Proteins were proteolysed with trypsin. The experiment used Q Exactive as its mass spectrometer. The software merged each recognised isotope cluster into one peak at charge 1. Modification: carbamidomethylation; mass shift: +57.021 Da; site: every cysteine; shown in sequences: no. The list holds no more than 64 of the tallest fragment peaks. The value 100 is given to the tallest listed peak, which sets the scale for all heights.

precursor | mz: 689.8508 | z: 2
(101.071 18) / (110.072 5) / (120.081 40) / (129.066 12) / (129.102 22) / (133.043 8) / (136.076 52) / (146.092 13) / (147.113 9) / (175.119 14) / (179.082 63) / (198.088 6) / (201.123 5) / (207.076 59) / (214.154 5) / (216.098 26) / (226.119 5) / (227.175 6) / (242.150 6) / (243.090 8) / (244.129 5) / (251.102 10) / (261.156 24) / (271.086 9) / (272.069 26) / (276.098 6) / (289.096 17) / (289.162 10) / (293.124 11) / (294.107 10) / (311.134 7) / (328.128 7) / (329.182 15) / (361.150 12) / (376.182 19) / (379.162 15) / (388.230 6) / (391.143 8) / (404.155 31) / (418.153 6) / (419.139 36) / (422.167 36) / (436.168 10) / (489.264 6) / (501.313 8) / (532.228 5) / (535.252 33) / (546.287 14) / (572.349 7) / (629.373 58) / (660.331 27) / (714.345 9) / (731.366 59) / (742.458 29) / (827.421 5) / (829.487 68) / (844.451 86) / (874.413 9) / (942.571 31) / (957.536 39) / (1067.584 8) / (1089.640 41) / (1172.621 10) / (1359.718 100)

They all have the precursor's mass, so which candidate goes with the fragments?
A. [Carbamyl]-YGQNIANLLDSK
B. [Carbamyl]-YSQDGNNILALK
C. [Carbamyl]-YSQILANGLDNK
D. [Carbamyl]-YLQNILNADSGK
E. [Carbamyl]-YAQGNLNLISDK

Candidate C.

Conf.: 0.90
Assignments: [(101.071, "immonium Q"), (129.102, "y1-H2O"), (136.076, "immonium Y"), (147.113, "y1"), (179.082, "a1"), (198.088, "internal-SQ-H2O"), (207.076, "b1"), (214.154, "internal-QI-CO"), (216.098, "internal-SQ"), (227.175, "internal-IL"), (242.150, "internal-QI"), (244.129, "y2-NH3"), (261.156, "y2"), (276.098, "b2-H2O"), (294.107, "b2"), (329.182, "internal-SQI"), (376.182, "y3"), (404.155, "b3-H2O"), (422.167, "b3"), (489.264, "y4"), (535.252, "b4"), (546.287, "y5"), (660.331, "y6"), (714.345, "y7-NH3"), (731.366, "y7"), (827.421, "y8-NH3"), (844.451, "y8"), (957.536, "y9"), (1067.584, "y10-H2O"), (1172.621, "y11")]